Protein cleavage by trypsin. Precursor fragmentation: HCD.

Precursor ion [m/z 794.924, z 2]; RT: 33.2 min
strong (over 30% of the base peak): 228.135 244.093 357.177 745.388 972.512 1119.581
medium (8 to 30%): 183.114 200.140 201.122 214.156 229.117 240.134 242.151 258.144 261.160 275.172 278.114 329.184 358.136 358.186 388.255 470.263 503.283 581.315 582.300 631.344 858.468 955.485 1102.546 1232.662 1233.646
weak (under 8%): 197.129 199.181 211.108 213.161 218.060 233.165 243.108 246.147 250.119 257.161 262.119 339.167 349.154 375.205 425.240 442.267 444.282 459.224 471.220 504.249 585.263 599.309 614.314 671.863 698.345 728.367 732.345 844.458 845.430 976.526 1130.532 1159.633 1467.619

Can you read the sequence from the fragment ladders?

The precursor at m/z 794.924, charge 2+, has a neutral mass of 1587.833 Da.

y series from the C-terminal end, starting value H2O + H+ (19.018):
y2 275.172: +256.154 = maybe K + Q; order not shown
y3 388.255: +113.083 = L/I
y4 503.283: +115.028 = D
y5 631.344: +128.061 = Q
y6 745.388: +114.044 = N
y7 858.468: +113.080 = L/I
y8 972.512: +114.044 = N
y9 1119.581: +147.069 = F
y10 1232.662: +113.081 = L/I
From the last y ion up to MH+: 356.18 = a gap of unknown composition

Here is the b series, read from the N-terminus and starting from a proton (1.007):
b2 229.117: +228.110 = maybe D + L/I, or E + V, or M + P; order not shown
b3 357.177: +128.060 = Q
b4 470.263: +113.086 = L/I
b ion 844.458: +374.195 = a gap of unknown composition

What the steps support is {228.110}QLFNLNQDL{256.154}; they leave the rest open. L is written for L/I.

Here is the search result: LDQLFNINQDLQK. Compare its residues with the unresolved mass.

228.110 = LD (calculated 228.111)
256.154 = QK (calculated 256.154)
Whole peptide: calculated 1587.826 Da, measured 1587.833.

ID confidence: secure, 99%
Matched peaks:
m/z 275.172: y2
m/z 388.255: y3
m/z 503.283: y4
m/z 631.344: y5
m/z 745.388: y6
m/z 858.468: y7
m/z 972.512: y8
m/z 1119.581: y9
m/z 1232.662: y10
m/z 229.117: b2
m/z 357.177: b3
m/z 470.263: b4
m/z 844.458: b7
m/z 257.161: y2-H2O
m/z 258.144: y2-NH3
m/z 614.314: y5-NH3
m/z 728.367: y6-NH3
m/z 955.485: y8-NH3
m/z 1102.546: y9-NH3
m/z 671.863: y11-H2O++
m/z 211.108: b2-H2O
m/z 339.167: b3-H2O
m/z 201.122: a2
m/z 329.184: a3
m/z 442.267: a4
m/z 200.140: internal-NI-CO
m/z 214.156: internal-QL-CO
m/z 228.135: internal-NI
m/z 233.165: internal-LF-CO
m/z 242.151: internal-QL
m/z 243.108: internal-NQ
m/z 244.093: internal-DQ
m/z 261.160: internal-LF
m/z 262.119: internal-FN
m/z 358.136: internal-NQD
m/z 375.205: internal-LFN
m/z 471.220: internal-INQD
m/z 504.249: internal-DQLF